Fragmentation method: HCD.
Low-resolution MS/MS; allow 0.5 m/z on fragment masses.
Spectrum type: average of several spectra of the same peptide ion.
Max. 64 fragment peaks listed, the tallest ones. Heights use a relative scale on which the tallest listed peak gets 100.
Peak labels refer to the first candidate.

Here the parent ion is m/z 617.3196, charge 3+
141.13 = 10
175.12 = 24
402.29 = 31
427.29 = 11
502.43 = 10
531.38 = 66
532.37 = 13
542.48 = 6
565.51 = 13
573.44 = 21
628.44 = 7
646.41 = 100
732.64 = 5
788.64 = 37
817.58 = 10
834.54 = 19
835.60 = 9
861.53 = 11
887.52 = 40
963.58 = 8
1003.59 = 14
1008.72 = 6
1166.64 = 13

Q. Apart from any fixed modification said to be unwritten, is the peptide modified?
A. No modification to report.

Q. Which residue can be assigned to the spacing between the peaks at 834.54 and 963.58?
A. For a gap of 129.04, the match is glutamate (E), with residue mass 129.04.

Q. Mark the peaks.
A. 175.12 is y1 | 402.29 is y3 | 531.38 is y4 | 532.37 is y4 iso1 | 573.44 is b5 | 628.44 is y5-H2O | 646.41 is y5 | 817.58 is b7-NH3 | 834.54 is b7 | 835.60 is b7 iso1 | 861.53 is y15^2 | 887.52 is y8 | 963.58 is b8 | 1003.59 is b9-NH3

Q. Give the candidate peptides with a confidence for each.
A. KPLSFFNEGLADELNR (firm, 99%)

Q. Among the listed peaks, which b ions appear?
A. b5, b7 and b8.

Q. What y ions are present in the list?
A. y1, y3, y4, y5, y8 and y15.

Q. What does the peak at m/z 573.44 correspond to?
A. m/z 573.44 = b5; the first 5 residues (KPLSF), charge 1+.